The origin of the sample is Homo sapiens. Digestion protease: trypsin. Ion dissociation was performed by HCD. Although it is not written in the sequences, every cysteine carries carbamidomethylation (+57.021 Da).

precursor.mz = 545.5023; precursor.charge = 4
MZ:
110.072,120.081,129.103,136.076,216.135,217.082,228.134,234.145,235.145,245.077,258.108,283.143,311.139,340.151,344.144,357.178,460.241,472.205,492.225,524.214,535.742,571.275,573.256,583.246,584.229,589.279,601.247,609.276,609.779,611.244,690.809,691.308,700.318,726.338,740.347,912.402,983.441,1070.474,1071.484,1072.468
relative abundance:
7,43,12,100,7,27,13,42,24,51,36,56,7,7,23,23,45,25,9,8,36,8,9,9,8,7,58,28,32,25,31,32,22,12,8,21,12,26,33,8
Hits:
#1 DEVQEVVYFSAADHEPESK (99%)
Modified residues: none
Elemental formula: C95H139N23O36
Matched intensity: 90%
Cleavages seen: 14 of 18
Source protein: Secernin-1 (SCRN1, Q12765)
Position in protein: 33-51
Organism: Homo sapiens
Fragment matches:
ion	m/z
y2 +SK	234.145
y4 +PE	460.241
y5 +E	589.279
y6 +H	726.338
y8 +AD	912.402
y9 +A	983.441
y9^2	492.225
y10 +S	1070.474
y10^2	535.742
y11^2 +F	609.276
y12^2 +Y	690.809
y13^2 +V	740.347
b2 +DE	245.077
b3 +V	344.144
b4 +Q	472.205
b5 +E	601.247
b6 +V	700.318
y1-H2O	129.103
y2-H2O	216.135
y5-H2O	571.275
a2	217.082
int(VQ)	228.134
int(QE)	258.108
int(YF-CO)	283.143
int(YF)	311.139
int(EVQ)	357.178
immonium H	110.072
immonium F	120.081
immonium Y	136.076
y11^2+i	609.779
y12^2+i	691.308
y10+i	1071.484